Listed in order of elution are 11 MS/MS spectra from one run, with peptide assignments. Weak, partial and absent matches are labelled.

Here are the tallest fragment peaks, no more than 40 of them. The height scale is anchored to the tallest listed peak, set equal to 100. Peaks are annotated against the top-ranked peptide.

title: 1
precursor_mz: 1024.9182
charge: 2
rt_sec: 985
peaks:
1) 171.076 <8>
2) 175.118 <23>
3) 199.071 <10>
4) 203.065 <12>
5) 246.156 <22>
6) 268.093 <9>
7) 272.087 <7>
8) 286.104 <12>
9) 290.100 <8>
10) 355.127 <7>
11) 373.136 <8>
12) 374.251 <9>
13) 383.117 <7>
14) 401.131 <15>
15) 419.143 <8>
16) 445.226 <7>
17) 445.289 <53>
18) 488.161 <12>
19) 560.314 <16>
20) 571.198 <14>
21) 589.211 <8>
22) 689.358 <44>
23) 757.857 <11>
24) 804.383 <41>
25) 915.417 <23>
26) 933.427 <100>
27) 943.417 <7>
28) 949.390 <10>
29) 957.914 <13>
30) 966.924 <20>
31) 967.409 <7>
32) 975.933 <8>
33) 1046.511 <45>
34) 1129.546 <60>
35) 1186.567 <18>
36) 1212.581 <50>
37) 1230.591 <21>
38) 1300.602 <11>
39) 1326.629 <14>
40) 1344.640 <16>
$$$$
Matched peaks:
175.118  y1
199.071  b2-H2O
203.065  int SD
246.156  y2
272.087  int SSD-H2O
286.104  b3-H2O
290.100  int SSD
374.251  y3
401.131  b4-H2O
419.143  b4
445.289  y4
488.161  b5-H2O
560.314  y5
589.211  b6-H2O
689.358  y6
804.383  y7
915.417  y8-H2O
933.427  y8
975.933  precursor-H3PO4++
1046.511  y9
1129.546  y10-H3PO4
1230.591  y11-H3PO4
1344.640  y12-H3PO4
Suggested sequence: ESSDSTNTT[Phospho]IEDEDAKAR, probability 0.90; ESSDSTNT[Phospho]TIEDEDAKAR, probability 0.05

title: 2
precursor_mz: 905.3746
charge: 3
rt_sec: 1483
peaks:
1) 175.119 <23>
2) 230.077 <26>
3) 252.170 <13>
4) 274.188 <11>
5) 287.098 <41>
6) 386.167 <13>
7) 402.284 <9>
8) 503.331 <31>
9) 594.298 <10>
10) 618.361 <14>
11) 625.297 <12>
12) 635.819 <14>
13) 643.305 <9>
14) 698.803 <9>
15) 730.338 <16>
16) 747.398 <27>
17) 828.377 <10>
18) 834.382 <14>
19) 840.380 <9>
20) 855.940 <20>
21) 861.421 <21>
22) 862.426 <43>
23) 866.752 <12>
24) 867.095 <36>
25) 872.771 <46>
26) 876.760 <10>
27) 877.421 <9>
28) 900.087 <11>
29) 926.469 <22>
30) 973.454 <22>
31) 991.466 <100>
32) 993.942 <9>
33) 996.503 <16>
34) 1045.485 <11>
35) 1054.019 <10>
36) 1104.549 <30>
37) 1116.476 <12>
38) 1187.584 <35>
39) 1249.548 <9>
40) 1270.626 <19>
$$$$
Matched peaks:
175.119  y1
230.077  b2
252.170  y4++
274.188  y2
287.098  b3
386.167  b4
402.284  y3
503.331  y4
594.298  y10-H3PO4++
618.361  y5
625.297  b6-H2O
643.305  b6
730.338  b7
747.398  y6
862.426  y7
973.454  y8-H2O
991.466  y8
1104.549  y9
1116.476  b11-H3PO4
1187.584  y10-H3PO4
Suggested sequence: NDGVKESS[Phospho]ESTNTT[Phospho]IEDEDTKVR, probability 0.30; NDGVKESSES[Phospho]TNTT[Phospho]IEDEDTKVR, probability 0.25; NDGVKESSEST[Phospho]NTT[Phospho]IEDEDTKVR, probability 0.10; NDGVKESSESTNT[Phospho]T[Phospho]IEDEDTKVR, probability 0.10

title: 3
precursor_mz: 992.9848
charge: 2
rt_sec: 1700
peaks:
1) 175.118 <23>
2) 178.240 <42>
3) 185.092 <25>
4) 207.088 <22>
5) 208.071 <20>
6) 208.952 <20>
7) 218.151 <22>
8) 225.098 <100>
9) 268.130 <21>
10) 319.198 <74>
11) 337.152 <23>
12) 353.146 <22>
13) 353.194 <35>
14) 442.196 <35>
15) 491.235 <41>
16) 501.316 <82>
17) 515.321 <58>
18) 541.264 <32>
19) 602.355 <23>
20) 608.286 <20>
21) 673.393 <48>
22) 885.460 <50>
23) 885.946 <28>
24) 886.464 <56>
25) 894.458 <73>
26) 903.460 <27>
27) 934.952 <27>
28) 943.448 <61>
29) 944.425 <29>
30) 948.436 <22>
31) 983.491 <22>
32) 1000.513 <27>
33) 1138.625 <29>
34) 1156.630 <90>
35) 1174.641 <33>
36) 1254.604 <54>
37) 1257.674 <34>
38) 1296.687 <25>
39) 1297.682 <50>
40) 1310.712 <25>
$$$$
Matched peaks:
175.118  y1
185.092  b2
268.130  b3-H2O
442.196  b5-H2O
501.316  y4
541.264  b6-H2O
602.355  y5
983.491  y8
1156.630  y11-H3PO4
1254.604  y11
1257.674  y12-H3PO4
Suggested sequence: SPTSSVATPSSTIS[Phospho]TPTKR, probability 0.65; SPTSSVATPSSTIST[Phospho]PTKR, probability 0.15; SPTSSVATPSST[Phospho]ISTPTKR, probability 0.05

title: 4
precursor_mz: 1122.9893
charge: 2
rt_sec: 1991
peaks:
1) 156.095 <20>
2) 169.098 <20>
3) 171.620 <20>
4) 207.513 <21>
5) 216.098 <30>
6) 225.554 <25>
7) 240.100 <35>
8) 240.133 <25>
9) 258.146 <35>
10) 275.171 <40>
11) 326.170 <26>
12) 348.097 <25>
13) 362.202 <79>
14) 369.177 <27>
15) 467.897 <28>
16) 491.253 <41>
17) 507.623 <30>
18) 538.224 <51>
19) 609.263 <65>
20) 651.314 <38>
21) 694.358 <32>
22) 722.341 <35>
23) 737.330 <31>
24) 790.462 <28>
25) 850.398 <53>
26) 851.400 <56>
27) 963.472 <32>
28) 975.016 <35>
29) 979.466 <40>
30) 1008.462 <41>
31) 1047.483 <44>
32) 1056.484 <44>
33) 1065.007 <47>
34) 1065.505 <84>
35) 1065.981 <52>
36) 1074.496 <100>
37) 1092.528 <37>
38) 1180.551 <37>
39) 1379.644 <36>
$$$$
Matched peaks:
258.146  y2-NH3
275.171  y2
326.170  b3
362.202  y3
491.253  y4
538.224  int PDSTH
609.263  int PDSTHA
651.314  b6
722.341  b7
850.398  b8
851.400  b8 iso1
963.472  b9
1092.528  b10
Suggested sequence: IPDSTHAQLESS[Phospho]SSSFESQK, probability 0.25; IPDSTHAQLES[Phospho]SSSSFESQK, probability 0.25; IPDSTHAQLESSSS[Phospho]SFESQK, probability 0.15; IPDSTHAQLESSS[Phospho]SSFESQK, probability 0.15

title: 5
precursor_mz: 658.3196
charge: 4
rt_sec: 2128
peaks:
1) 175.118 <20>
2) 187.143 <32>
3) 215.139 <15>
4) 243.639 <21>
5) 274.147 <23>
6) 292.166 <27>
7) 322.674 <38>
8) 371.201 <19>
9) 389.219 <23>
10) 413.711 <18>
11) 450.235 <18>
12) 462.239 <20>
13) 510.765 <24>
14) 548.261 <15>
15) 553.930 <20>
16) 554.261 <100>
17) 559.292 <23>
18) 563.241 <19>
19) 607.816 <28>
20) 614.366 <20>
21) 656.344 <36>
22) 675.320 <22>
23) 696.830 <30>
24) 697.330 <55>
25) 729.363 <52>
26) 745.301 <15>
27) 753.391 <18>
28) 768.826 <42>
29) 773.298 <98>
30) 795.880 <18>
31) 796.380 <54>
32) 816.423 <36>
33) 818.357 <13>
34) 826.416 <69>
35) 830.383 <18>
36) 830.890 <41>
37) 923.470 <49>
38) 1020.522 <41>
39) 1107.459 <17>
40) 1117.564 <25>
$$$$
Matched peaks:
175.118  y1
292.166  int PPP
389.219  int PPPP
413.711  y8++
450.235  int PPSAP
462.239  y9++
510.765  y10++
559.292  y11++
563.241  b11++
607.816  y12++
656.344  y13++
675.320  b7-H3PO4
729.363  y7
745.301  a7
753.391  y15++
773.298  b7
826.416  y8
923.470  y9
1020.522  y10
1107.459  b11-H2O
Suggested sequence: ARSS[Phospho]YGAPPSAPPPPPPPPPQGGSQR, probability 0.40; ARS[Phospho]SYGAPPSAPPPPPPPPPQGGSQR, probability 0.40; ARSSY[Phospho]GAPPSAPPPPPPPPPQGGSQR, probability 0.05

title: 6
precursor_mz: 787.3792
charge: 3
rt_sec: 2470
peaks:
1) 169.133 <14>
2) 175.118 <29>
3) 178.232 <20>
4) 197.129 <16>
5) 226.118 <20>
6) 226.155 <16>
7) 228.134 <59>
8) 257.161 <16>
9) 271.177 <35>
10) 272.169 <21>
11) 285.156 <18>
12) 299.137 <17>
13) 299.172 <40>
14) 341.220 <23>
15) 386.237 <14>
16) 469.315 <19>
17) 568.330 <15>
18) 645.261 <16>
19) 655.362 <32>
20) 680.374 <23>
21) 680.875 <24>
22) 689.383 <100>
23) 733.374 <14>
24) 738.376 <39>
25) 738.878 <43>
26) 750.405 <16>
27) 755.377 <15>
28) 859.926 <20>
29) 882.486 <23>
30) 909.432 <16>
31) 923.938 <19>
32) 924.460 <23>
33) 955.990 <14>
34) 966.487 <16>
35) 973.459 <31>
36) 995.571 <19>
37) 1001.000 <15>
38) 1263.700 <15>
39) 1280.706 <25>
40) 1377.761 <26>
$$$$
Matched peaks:
228.134  b3
271.177  a4
285.156  int GGAV
299.172  b4
341.220  int LNL
568.330  y5
655.362  y6
680.374  y13-H2O++
680.875  y13-NH3++
689.383  y13++
882.486  y8
995.571  y9
1280.706  y12
1377.761  y13
Suggested sequence: LGGAVEDSSS[Phospho]PPSTLNLSGAHRK, probability 0.60; LGGAVEDS[Phospho]SSPPSTLNLSGAHRK, probability 0.20; LGGAVEDSS[Phospho]SPPSTLNLSGAHRK, probability 0.10

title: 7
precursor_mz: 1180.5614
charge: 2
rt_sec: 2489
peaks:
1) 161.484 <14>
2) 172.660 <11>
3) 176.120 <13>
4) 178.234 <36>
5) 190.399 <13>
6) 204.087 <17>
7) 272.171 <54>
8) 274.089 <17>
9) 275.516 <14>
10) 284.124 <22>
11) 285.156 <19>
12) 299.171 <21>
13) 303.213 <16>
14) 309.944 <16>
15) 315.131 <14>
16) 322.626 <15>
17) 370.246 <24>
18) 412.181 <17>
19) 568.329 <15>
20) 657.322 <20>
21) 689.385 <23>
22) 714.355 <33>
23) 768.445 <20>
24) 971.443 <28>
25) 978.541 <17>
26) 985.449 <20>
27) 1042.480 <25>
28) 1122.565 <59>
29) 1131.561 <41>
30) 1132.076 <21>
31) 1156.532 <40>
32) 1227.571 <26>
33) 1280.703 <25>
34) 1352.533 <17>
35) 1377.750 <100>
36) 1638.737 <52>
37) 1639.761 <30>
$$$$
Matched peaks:
285.156  int GGAV
299.171  b4
303.213  y2
568.329  y5
689.385  y13++
768.445  y7
978.541  y9-NH3
1131.561  precursor-H3PO4++
1280.703  y12
1377.750  y13
Suggested sequence: LGGAVEDSSS[Phospho]PPSTLNLSGAHRK, probability 0.75; LGGAVEDS[Phospho]SSPPSTLNLSGAHRK, probability 0.15

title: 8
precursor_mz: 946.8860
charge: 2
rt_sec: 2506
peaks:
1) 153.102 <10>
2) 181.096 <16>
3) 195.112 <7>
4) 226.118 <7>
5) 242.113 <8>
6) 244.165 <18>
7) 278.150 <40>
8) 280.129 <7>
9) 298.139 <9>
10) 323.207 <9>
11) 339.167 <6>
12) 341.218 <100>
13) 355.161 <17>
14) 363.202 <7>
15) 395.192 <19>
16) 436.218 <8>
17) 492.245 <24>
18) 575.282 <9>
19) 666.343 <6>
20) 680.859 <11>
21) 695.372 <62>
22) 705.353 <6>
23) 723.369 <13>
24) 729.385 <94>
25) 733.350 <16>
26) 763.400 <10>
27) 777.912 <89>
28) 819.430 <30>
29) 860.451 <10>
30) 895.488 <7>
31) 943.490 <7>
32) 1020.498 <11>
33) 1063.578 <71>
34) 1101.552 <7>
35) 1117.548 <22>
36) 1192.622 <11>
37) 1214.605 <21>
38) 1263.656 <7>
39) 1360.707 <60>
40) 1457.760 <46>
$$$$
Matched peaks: no ion series assigned
Suggested sequence: none found

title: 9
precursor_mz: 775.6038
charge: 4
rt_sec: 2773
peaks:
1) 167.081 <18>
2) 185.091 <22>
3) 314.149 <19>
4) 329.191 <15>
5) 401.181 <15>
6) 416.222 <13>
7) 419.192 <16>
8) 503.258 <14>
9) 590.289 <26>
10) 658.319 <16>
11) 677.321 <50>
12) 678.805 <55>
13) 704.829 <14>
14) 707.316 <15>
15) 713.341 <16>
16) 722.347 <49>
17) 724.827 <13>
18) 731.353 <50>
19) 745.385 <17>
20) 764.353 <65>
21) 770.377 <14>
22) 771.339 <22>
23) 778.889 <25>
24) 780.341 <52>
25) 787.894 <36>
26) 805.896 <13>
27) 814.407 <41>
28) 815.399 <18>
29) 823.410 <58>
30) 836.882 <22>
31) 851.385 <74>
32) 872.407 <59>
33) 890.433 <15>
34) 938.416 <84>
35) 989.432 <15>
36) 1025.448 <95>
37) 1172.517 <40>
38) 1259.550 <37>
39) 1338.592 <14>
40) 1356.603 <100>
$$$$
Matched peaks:
167.081  int PS-H2O
185.091  int PS
329.191  y3
416.222  y4
419.192  int PSFS
503.258  y5
590.289  y6
677.321  y7
678.805  y14++
731.353  b14-H3PO4++
764.353  y8
771.339  precursor-NH3++++
780.341  b14++
787.894  b15-H3PO4++
823.410  b16-H3PO4++
836.882  b15++
851.385  y9
872.407  b16++
890.433  b8-H3PO4
938.416  y10
1025.448  y11
1172.517  y12
1259.550  y13
1338.592  y14-H2O
1356.603  y14
Suggested sequence: SS[Phospho]PKEELHPTASSQLAPSFSSSSSSSSGPR, probability 0.70; S[Phospho]SPKEELHPTASSQLAPSFSSSSSSSSGPR, probability 0.20

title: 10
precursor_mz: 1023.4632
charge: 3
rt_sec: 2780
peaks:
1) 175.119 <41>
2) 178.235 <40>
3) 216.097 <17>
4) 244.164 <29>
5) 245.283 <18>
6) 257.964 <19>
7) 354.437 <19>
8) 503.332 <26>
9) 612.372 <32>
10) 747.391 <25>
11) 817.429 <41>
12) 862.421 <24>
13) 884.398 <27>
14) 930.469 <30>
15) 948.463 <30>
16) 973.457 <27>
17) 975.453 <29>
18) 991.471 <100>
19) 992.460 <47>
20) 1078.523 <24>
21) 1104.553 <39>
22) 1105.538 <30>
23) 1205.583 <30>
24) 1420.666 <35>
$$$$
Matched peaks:
175.119  y1
216.097  int TN
503.332  y4
747.391  y6
817.429  b8
862.421  y7
930.469  b9-H2O
948.463  b9
973.457  y8-H2O
991.471  y8
1104.553  y9
1205.583  y10
1420.666  y12
Suggested sequence: KSSSSVQLMES[Phospho]SESTNTTIEDEDTKVR, probability 0.20; KSSSSVQLMESS[Phospho]ESTNTTIEDEDTKVR, probability 0.20; KSSSSVQLMESSES[Phospho]TNTTIEDEDTKVR, probability 0.15; KSSSSVQLMESSEST[Phospho]NTTIEDEDTKVR, probability 0.10

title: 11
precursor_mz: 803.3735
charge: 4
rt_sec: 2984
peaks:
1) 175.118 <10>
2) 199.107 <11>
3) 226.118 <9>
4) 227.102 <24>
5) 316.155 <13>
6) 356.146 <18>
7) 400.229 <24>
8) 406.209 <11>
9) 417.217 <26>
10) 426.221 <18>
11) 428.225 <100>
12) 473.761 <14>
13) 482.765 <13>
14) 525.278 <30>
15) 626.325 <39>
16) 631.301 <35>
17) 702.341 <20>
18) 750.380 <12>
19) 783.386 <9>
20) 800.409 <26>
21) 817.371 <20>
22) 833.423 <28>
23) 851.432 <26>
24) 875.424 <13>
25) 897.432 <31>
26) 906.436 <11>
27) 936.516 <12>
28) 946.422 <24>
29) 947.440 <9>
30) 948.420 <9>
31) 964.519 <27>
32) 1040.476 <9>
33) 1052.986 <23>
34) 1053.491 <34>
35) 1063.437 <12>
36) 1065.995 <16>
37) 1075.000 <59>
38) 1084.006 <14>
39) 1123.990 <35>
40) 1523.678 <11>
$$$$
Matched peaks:
175.118  y1
199.107  int PE-CO
226.118  int PQ
227.102  int PE
356.146  int PEE
400.229  y3
417.217  b8-H2O++
426.221  b8++
428.225  b4
473.761  b9-H2O++
482.765  b9++
525.278  b5
626.325  y5
783.386  y14-H3PO4++
833.423  b8-H2O
851.432  b8
897.432  y16-H3PO4++
946.422  y16++
964.519  b9
1075.000  y19-H3PO4++
1123.990  y19++
Suggested sequence: RVGDPPQTLPEEPMEVQGAERTS[Phospho]PEPQR, probability 0.80; RVGDPPQTLPEEPMEVQGAERT[Phospho]SPEPQR, probability 0.10

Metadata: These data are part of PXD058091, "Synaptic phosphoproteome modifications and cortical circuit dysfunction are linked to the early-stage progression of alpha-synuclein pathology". The sample derives from Mus musculus. Sample conditions: strain: C57; material: sensorimotor cortex homogenate; treatment: alpha-synuclein preformed fibrils; time: 3 months post-injection; extract: phosphopeptide enrichment (PolyMAC). Digestion protease: trypsin. Acquisition details: instrument Orbitrap Fusion Lumos, fragmentation HCD.